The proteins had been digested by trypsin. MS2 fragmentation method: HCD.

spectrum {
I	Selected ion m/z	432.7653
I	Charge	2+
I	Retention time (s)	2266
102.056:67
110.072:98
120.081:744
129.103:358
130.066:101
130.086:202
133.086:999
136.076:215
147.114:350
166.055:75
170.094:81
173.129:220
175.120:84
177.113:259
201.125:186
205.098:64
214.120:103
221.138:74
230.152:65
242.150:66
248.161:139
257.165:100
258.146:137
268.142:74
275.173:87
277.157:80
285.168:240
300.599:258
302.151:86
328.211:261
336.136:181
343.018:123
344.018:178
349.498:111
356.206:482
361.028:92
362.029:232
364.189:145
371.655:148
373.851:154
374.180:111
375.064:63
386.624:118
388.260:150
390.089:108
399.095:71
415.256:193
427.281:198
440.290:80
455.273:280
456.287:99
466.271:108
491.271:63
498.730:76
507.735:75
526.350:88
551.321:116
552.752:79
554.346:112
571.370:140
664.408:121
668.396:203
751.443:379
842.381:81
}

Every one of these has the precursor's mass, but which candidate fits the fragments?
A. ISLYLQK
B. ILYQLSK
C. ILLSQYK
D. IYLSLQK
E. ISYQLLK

A - ISLYLQK. b and y ions matched in the spectrum: 7 for A, 2 for B, 2 for C, 5 for D and 5 for E.

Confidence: near certain, 99%
Peak labels: 129.10 y1-H2O; 130.09 y1-NH3; 136.08 immonium Y; 147.11 y1; 173.13 a2; 201.13 b2; 257.17 y2-H2O; 258.15 y2-NH3; 275.17 y2; 388.26 y3; 551.32 y4; 664.41 y5; 751.44 y6